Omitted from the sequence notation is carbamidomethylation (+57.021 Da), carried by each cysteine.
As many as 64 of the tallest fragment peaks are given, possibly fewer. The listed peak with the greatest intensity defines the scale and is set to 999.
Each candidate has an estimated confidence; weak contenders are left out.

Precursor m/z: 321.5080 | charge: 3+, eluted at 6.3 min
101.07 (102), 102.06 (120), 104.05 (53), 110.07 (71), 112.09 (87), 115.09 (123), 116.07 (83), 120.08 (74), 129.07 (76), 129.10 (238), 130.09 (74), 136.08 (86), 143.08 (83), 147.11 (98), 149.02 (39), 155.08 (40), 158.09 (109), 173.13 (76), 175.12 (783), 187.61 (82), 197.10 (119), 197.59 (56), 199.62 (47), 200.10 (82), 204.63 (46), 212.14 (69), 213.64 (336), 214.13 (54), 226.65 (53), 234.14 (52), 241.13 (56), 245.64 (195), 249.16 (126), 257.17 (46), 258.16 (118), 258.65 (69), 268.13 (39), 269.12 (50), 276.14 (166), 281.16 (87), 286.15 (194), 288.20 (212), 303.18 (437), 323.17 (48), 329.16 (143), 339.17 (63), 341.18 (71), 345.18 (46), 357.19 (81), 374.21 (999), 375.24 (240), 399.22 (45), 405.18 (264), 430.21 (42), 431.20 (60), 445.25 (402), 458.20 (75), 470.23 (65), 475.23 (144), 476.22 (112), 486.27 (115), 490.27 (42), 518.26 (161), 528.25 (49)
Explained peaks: immonium Q = 101.07, immonium E = 102.06, immonium M = 104.05, immonium R-NH3 = 112.09, int AA-CO = 115.09, int AA = 143.08, y1-NH3 = 158.09, y1 = 175.12, y3(2+) = 187.61, int AQ = 200.10, b2-CH4SO = 212.14, b2 = 276.14, y2-NH3 = 286.15, y2 = 303.18, b3-CH4SO = 341.18, y3-NH3 = 357.19, y3 = 374.21, b3 = 405.18, y4 = 445.25, a4 = 490.27, b4 = 518.26
Proposed peptide: M[+15.9949]KEIAAQR
Assignment confidence: 0.99
Modifications: oxidation on M1
Monoisotopic mass: 961.5015 Da
Mass error: +0.7 ppm
Intensity explained: 53%
Cleavages seen: 6 of 7
Source protein: BAT2 N-terminal domain-containing protein (AXG93_1487s1160, A0A176WN51)
Location: 991-998
Measured neutral mass: 961.502 Da
Order taken from the database: M1-K2

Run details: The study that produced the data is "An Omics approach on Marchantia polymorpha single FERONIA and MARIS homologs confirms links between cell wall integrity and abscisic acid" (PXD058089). The sample was taken from Marchantia polymorpha. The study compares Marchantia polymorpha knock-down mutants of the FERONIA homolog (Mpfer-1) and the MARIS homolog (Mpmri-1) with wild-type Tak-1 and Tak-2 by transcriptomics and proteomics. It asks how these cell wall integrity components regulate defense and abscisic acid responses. The sample: run type: fraction series; material: thallus with rhizoids; pooled conditions: Tak-1, Tak-2, Mpfer-1, Mpmri-1; extract: strong cation exchange fractionation; fraction: SCX fraction 8. The proteins were cleaved with trypsin. Data were collected with HCD fragmentation on Q Exactive Plus.